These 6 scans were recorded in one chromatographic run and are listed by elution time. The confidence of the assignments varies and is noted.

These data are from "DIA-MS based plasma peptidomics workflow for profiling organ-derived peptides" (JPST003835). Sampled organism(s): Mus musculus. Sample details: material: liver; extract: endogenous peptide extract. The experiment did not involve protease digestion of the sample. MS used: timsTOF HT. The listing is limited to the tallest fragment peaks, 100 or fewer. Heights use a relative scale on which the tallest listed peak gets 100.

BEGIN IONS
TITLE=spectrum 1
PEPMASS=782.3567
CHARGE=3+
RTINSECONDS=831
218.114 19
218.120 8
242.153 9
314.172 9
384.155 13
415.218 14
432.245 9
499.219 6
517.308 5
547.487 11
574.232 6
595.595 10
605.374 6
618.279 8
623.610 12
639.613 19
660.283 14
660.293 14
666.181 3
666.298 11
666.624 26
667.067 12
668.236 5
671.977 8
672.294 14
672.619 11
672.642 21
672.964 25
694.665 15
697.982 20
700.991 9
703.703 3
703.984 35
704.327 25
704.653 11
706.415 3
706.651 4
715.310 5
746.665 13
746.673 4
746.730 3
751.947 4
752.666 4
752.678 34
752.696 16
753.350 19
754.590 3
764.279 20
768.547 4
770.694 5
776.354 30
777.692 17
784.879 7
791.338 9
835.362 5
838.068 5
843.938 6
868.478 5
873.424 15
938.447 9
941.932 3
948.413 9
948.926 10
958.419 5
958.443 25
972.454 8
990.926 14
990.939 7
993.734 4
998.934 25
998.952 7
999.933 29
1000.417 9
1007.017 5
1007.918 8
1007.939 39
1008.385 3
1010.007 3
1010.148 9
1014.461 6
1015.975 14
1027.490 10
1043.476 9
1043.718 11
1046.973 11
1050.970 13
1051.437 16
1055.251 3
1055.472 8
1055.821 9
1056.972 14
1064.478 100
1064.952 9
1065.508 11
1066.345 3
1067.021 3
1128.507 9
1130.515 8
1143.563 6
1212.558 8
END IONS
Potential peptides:
- EGQSPPHSPPKGPEEDDETIQA - 90%
Calculated mass: 2344.0455 Da | Neutral mass: 2344.048 Da
Fragment ions:
ion	m/z
y2	218.114
y3-NH3	314.172
b4-H2O	384.155
y4-NH3	415.218
y4	432.245
b5	499.219
y12^2	666.298
b14-H2O^2	704.327
b7-H2O	715.310
parent-H2O^3	776.354
y7	791.338
b16^2	835.362
b18-H2O^2	948.413
y18^2	972.454
b19-H2O^2	998.934
b19^2	1007.939
b10	1014.461
y19^2	1015.975
b20-H2O^2	1055.472
b20^2	1064.478
b21^2	1128.507

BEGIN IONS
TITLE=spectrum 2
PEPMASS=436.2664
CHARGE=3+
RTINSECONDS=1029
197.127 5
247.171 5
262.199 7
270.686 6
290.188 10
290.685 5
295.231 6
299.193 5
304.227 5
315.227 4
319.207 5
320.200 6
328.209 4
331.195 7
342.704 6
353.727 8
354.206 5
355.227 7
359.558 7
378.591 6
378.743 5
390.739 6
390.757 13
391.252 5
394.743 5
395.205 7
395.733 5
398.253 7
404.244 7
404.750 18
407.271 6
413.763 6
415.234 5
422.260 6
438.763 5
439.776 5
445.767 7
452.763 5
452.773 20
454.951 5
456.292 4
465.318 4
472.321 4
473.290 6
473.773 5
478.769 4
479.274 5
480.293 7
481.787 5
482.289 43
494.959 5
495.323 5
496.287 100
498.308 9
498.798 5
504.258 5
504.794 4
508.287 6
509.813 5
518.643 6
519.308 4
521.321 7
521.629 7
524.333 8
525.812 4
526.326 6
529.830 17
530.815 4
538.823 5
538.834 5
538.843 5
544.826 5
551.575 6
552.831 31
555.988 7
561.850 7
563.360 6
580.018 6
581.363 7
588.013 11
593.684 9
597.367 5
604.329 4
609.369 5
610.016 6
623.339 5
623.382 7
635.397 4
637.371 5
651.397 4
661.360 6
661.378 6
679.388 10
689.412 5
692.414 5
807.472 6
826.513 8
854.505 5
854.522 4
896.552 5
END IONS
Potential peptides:
- SPKGKVSVAHLLA - 99%
Calculated mass: 1305.7769 Da | Neutral mass: 1305.777 Da
Fragment ions:
ion	m/z
b6-H2O^2	290.188
b6^2	299.193
b7^2	342.704
b5-H2O	480.293
b10^2	496.287
b5	498.308
b11^2	552.831
y11^2	561.850
b6	597.367
b12^2	609.369
y6	623.382
y7-H2O	692.414
a9	826.513
b9	854.505

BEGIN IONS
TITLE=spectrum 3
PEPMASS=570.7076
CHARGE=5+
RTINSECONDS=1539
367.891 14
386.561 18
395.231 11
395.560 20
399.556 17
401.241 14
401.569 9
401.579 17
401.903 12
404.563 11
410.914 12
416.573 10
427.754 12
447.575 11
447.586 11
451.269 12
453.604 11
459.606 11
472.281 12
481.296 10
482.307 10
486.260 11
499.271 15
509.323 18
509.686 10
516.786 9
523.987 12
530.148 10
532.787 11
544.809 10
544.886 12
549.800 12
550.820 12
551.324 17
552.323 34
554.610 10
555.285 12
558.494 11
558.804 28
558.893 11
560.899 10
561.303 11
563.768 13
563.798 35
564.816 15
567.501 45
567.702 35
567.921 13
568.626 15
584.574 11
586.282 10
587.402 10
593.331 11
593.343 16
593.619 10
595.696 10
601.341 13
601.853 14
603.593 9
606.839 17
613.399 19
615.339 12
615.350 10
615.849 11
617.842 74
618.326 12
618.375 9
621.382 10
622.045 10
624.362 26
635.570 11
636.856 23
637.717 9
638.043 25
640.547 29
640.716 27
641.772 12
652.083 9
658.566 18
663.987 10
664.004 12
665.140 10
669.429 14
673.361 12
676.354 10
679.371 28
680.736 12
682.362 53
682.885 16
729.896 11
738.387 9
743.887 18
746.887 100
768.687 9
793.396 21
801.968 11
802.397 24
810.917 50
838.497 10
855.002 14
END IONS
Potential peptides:
- LSREMRKNLTQEEMQRMSTRVLL - 90%
Calculated mass: 2848.4834 Da | Neutral mass: 2848.502 Da
Fragment ions:
ion	m/z
y7-H2O^2	401.241
b4	486.260
b8-H2O^2	499.271
y9^2	552.323
b9^2	564.816
b10-NH3^2	606.839
b10^2	615.339
y10^2	617.842
y11-H2O^2	673.361
b11^2	679.371
y11^2	682.362
b12^2	743.887
y12^2	746.887
y13-NH3^2	802.397
y13^2	810.917

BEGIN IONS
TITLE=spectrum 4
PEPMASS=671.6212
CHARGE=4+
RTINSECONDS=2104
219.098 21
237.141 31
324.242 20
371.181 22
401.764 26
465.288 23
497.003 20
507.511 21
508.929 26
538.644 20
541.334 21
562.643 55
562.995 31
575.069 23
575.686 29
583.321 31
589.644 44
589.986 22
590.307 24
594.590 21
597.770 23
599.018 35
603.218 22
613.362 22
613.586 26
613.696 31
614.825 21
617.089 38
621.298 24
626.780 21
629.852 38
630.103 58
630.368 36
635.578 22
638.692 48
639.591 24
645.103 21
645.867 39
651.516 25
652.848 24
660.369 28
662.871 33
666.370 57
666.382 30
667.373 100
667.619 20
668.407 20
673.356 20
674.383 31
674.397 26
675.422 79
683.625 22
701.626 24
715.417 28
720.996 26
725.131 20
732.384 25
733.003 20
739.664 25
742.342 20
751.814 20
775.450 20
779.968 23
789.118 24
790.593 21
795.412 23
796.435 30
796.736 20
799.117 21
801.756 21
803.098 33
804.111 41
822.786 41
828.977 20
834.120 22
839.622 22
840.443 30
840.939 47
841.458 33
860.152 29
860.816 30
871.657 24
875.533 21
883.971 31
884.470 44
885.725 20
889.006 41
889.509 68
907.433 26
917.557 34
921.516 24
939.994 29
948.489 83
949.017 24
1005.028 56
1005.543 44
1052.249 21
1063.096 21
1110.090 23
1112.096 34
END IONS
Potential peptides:
- APKPAPLLESPFKDRDRFQLGTLS - 90%
Calculated mass: 2682.4493 Da | Neutral mass: 2682.456 Da
Fragment ions:
ion	m/z
b5	465.288
y15^3	589.644
parent-NH3^4	667.373
parent-NH3^4+i	667.619
b7	675.422
y21^3	796.435
y14^2	840.443
y14^2+i	840.939
b23^3	860.152
y15^2	883.971
y15^2+i	884.470
b9	917.557
y8	921.516
y16^2	948.489
y17^2	1005.028
y19^2	1110.090

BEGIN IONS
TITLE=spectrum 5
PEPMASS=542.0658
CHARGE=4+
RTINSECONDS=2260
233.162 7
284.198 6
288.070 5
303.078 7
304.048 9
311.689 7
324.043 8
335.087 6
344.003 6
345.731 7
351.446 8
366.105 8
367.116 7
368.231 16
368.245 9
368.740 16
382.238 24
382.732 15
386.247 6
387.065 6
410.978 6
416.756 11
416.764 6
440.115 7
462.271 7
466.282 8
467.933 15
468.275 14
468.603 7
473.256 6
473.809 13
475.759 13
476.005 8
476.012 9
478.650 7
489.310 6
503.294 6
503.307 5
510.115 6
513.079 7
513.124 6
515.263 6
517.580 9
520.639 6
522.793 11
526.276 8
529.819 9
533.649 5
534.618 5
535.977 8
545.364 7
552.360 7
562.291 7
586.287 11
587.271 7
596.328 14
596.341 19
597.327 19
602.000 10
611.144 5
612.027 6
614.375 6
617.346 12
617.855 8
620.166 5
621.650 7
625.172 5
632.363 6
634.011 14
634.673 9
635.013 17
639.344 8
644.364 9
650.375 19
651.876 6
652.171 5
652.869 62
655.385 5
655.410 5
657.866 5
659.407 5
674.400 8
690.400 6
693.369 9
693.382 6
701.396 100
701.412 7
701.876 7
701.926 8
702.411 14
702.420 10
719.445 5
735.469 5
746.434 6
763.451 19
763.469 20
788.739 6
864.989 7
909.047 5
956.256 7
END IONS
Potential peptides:
- LPEPLTLKWEPPHTIPIIA - 40%
Neutral mass: 2164.234 Da
Fragment ions:
ion	m/z
y7^2	382.732
y12^3	467.933
b16^3	617.346
b11-NH3^2	644.364
b11^2	652.869
b12^2	701.396
b7-H2O	746.434
y15^2	864.989

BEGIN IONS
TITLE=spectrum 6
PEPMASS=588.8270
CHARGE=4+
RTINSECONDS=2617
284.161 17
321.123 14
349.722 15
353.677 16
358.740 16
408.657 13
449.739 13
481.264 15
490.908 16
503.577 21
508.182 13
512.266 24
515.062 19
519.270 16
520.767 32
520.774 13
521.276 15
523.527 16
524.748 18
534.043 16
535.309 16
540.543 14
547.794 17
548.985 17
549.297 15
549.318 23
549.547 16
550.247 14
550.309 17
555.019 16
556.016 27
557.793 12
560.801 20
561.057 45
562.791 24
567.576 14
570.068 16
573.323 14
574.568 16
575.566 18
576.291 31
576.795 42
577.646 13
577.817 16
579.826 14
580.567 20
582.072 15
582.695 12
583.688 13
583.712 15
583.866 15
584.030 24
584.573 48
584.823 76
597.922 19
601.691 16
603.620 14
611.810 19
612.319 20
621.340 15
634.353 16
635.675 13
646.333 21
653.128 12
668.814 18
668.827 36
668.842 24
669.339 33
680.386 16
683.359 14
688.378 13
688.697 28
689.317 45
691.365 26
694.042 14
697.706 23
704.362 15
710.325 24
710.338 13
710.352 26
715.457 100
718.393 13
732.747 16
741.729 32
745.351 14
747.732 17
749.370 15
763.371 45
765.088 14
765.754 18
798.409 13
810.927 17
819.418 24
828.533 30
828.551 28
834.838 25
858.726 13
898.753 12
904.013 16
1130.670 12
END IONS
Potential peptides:
- RMFDRIFGQANTSLKRWLL - 99%
Calculated mass: 2351.2685 Da | Neutral mass: 2351.279 Da
Fragment ions:
ion	m/z
y5-NH3^2	349.722
b5^2	353.677
b8^2	512.266
b4	550.247
b9^2	576.291
b9^2+i	576.795
parent-NH3^4	584.573
parent-NH3^4+i	584.823
y15^3	601.691
b10^2	611.810
b11^2	668.827
b5-NH3	689.317
b12-H2O^2	710.352
y5	715.457
b6	819.418
y6	828.551
y9	1130.670